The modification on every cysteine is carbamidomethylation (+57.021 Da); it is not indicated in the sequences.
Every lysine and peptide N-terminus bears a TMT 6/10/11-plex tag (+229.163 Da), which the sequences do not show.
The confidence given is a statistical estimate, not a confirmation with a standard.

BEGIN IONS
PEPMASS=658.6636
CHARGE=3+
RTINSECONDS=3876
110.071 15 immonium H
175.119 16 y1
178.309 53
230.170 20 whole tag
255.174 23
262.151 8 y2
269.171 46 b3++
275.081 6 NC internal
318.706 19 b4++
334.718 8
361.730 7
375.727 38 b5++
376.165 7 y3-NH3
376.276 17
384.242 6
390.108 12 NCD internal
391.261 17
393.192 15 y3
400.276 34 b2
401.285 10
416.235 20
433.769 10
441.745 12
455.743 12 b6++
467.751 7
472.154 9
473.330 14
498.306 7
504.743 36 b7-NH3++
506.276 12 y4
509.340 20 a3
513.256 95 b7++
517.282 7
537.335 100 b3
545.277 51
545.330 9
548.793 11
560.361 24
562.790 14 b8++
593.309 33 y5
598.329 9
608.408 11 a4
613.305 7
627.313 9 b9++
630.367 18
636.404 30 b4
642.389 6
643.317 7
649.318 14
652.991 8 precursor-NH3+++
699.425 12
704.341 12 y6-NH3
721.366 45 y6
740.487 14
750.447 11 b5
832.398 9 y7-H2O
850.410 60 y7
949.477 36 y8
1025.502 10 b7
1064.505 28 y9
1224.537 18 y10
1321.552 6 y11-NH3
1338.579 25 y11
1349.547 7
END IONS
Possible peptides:
  LGHVNCDVEQSIMSR (99%)
Modified residues: only the fixed ones; Elemental formula: C78[13C]4H137N24[15N]O27S2; Theoretical neutral mass: 1972.9662 Da; Precursor error: +1.4 ppm; Cleavages seen: 13 of 14; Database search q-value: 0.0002; Protein match: Protein disulfide-isomerase 2-3 (PDIL2-3, O48773); Residues: 215-229

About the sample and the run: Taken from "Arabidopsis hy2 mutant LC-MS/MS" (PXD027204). The material is from Arabidopsis thaliana. Sample conditions: strain: Col-4; material: seedlings; genotype: wild type; medium: half-strength Murashige and Skoog, 1% sucrose, agar; fraction: 5. Proteolysis was carried out with trypsin. The measurements used Orbitrap Fusion Lumos as the mass spectrometer and HCD for fragmentation.